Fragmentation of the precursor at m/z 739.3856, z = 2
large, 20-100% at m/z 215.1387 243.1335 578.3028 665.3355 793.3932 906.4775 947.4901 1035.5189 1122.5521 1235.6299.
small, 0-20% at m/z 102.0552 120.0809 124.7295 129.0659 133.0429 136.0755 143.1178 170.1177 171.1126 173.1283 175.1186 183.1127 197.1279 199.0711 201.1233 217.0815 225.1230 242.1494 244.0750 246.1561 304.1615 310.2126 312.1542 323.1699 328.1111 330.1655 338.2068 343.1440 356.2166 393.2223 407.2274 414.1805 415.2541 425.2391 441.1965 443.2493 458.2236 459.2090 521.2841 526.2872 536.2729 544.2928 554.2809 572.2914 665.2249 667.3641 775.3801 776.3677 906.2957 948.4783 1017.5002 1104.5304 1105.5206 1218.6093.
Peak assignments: 175.1186 y1 +R, 246.1561 y2 +A, 393.2223 y3 +F, 521.2841 y4 +Q, 578.3028 y5 +G, 665.3355 y6 +S, 793.3932 y7 +Q, 906.4775 y8 +I, 1035.5189 y9 +E, 1122.5521 y10 +S, 1235.6299 y11 +L, 243.1335 b2 +EI, 356.2166 b3 +L, 443.2493 b4 +S, 572.2914 b5 +E, 775.3801 y7-18, 776.3677 y7-17, 1017.5002 y9-18, 1105.5206 y10-17, 1218.6093 y11-17, 225.1230 b2-18, 338.2068 b3-18, 425.2391 b4-18, 554.2809 b5-18, 667.3641 b6-18, 102.0552 a1, 215.1387 a2, 415.2541 a4, 544.2928 a5, 173.1283 int LS-28, 183.1127 int LS-18, 199.0711 int SE-18, 201.1233 int LS, 217.0815 int SE, 242.1494 int IQ, 312.1542 int LSE-18, 330.1655 int LSE, 458.2236 int SEIQ, 120.0809 imm F
Putative peptide: EILSEIQSGQFAR
Match confidence: firm, 99%
Modifications: none; Molecular formula: C64H104N18O22; Calculated monoisotopic mass: 1476.7573 Da; Mass error: -0.4 ppm; Explained intensity: 86%; Backbone bonds with an ion: 11 of 12; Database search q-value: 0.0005

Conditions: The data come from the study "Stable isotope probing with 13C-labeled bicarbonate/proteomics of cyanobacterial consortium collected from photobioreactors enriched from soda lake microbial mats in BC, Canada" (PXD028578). Organism of origin: Phormidium sp. OSCR. Experimental condition: material: cell pellet; treatment: 13C-bicarbonate (2% 13C); setting: stirred photobioreactor, 16:8 h light:dark. Digestion protease: trypsin. Spectra from Q Exactive, fragmentation method HCD.